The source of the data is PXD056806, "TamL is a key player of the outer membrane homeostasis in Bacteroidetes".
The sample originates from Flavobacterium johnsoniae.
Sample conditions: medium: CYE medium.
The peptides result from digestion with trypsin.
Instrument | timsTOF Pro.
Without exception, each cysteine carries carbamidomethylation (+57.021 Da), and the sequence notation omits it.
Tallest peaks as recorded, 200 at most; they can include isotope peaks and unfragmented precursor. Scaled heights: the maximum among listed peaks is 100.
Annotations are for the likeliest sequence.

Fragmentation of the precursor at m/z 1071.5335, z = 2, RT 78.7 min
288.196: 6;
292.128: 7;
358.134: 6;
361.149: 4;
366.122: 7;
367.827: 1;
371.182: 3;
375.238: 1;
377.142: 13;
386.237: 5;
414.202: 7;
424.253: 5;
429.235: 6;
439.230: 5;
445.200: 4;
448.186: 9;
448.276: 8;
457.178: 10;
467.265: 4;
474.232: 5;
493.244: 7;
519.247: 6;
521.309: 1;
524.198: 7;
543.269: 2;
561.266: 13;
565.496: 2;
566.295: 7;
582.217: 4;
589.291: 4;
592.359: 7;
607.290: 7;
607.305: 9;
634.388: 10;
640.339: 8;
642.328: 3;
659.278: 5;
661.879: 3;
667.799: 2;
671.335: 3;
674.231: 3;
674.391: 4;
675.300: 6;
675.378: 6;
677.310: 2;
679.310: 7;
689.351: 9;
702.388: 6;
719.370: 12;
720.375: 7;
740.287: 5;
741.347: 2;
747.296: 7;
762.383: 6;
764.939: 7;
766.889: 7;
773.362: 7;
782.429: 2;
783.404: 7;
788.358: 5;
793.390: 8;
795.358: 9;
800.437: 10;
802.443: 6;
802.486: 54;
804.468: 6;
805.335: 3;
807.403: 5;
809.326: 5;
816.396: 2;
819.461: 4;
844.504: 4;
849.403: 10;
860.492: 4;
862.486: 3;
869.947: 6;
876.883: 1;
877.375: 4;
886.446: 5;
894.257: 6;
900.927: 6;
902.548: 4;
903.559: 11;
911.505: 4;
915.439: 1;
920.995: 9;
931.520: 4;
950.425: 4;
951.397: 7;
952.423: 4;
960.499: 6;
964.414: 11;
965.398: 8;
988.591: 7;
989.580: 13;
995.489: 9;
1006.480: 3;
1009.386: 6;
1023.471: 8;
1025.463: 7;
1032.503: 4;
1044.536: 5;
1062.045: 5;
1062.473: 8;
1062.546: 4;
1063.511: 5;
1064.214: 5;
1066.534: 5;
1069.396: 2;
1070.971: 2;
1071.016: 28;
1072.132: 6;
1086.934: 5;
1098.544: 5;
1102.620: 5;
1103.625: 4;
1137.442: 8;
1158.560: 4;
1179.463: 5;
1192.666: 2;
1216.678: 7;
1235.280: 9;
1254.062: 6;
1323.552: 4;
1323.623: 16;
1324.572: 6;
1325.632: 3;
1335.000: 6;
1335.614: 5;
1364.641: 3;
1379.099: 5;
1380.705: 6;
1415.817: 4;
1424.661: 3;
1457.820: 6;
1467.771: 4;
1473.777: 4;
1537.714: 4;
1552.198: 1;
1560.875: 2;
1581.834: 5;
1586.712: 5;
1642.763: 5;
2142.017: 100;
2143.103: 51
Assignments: 521.309 -> y5, 634.388 -> y6, 802.486 -> y8, 988.591 -> y10, 1102.620 -> y11, 1380.705 -> y13, 1467.771 -> y14, 377.142 -> b3, 448.186 -> b4, 561.266 -> b5, 675.300 -> b6, 877.375 -> b8, 1137.442 -> b10-NH3, 1323.552 -> b12-NH3, 1103.625 -> y11 M+1
Peptide candidates:
1. DFNALNSDYNSVPALFAGVK 90%
Calculated mass: 2141.0429 Da
Mass error: +4.4 ppm
Matched intensity: 15%
Protein's organism: Flavobacterium johnsoniae
Residues the ladder does not order: D1-N3, S11-V12, P13-A14, F16-K20